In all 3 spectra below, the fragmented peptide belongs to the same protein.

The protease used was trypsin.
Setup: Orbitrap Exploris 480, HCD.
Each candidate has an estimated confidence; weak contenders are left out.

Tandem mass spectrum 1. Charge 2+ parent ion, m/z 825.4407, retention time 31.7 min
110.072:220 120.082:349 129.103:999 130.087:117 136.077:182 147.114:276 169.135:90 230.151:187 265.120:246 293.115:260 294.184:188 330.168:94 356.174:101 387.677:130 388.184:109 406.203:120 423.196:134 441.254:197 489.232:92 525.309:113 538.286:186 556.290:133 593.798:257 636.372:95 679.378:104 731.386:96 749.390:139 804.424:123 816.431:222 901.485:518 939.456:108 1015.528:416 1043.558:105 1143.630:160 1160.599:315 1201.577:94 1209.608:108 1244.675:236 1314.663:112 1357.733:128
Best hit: EYLTKNPSYIFFK
Posterior probability: 99%
Ion assignments:
110.072 220 ?
120.082 349 Imm-F
129.103 999 y1-H2O
130.087 117 y1-NH3
136.077 182 Imm-Y
147.114 276 y1
169.135 90 ?
230.151 187 int. TK
265.120 246 a2
293.115 260 b2
294.184 188 y2
330.168 94 ?
356.174 101 ?
387.677 130 ?
388.184 109 b3-H2O
406.203 120 b3
423.196 134 ?
441.254 197 y3
489.232 92 b4-H2O
525.309 113 ?
538.286 186 ?
556.290 133 ?
593.798 257 ?
636.372 95 ?
679.378 104 y11²⁺
731.386 96 b6-H2O
749.390 139 b6
804.424 123 y6
816.431 222 p-H2O²⁺
901.485 518 y7
939.456 108 ?
1015.528 416 y8
1043.558 105 ?
1143.630 160 y9
1160.599 315 ?
1201.577 94 ?
1209.608 108 b10
1244.675 236 y10
1314.663 112 ?
1357.733 128 y11

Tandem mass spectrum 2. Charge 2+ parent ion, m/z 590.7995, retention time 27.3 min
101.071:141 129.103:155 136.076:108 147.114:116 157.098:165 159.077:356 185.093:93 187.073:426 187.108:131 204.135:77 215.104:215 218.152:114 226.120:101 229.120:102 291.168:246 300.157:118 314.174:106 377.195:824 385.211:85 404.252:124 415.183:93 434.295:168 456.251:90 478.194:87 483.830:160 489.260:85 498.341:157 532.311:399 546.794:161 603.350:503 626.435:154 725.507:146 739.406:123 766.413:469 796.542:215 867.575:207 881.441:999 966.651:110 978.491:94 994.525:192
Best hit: DAIDYAGALSGK
Posterior probability: 99%
Ion assignments:
101.071 141 ?
129.103 155 y1-H2O
136.076 108 Imm-Y
147.114 116 y1
157.098 165 ?
159.077 356 a2
185.093 93 ?
187.073 426 b2
187.108 131 y2-NH3
204.135 77 y2
215.104 215 ?
218.152 114 ?
226.120 101 ?
229.120 102 int. ID
291.168 246 y3
300.157 118 b3
314.174 106 ?
377.195 824 ?
385.211 85 ?
404.252 124 y4
415.183 93 b4
434.295 168 ?
456.251 90 ?
478.194 87 ?
483.830 160 ?
489.260 85 ?
498.341 157 ?
532.311 399 y6
546.794 161 ?
603.350 503 y7
626.435 154 ?
725.507 146 ?
739.406 123 ?
766.413 469 y8
796.542 215 ?
867.575 207 ?
881.441 999 y9
966.651 110 ?
978.491 94 ?
994.525 192 y10
Looks chimeric with: DVVAAVKPLLR (2+), giving b2 215.10, b3 314.17, b4 385.21, b5 456.25, y4 498.34, y5 626.44, y6 725.51, y7 796.54, y9 966.65

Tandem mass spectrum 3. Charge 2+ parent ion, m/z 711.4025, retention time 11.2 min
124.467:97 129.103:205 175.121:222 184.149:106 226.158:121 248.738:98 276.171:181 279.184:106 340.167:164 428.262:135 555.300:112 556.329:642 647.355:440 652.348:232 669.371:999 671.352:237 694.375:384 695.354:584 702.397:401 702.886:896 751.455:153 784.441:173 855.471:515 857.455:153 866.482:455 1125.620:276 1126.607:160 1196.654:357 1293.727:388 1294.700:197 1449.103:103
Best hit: KPAGNVAIDQPGVR
Posterior probability: 99%
Ion assignments:
124.467 97 ?
129.103 205 ?
175.121 222 y1
184.149 106 ?
226.158 121 b2
248.738 98 ?
276.171 181 ?
279.184 106 b3-H2O
340.167 164 int. PAGN
428.262 135 y4
555.300 112 ?
556.329 642 y5
647.355 440 y13²⁺
652.348 232 ?
669.371 999 ?
671.352 237 y6
694.375 384 ?
695.354 584 ?
702.397 401 p-H2O²⁺
702.886 896 p-NH3²⁺
751.455 153 b8
784.441 173 y7
855.471 515 y8
857.455 153 ?
866.482 455 b9
1125.620 276 y11
1126.607 160 ?
1196.654 357 y12
1293.727 388 ?
1294.700 197 ?
1449.103 103 ?

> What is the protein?
peptidoglycan lytic exotransglycosylase (C3Y92_03270, A0A4P6HIS2, Solidesulfovibrio carbinolicus).

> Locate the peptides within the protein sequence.
KPAGNVAIDQPGVR (101-114), DAIDYAGALSGK (192-203), EYLTKNPSYIFFK (284-296).

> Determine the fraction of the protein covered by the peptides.
They cover 10% of the protein, 39 of its 395 residues.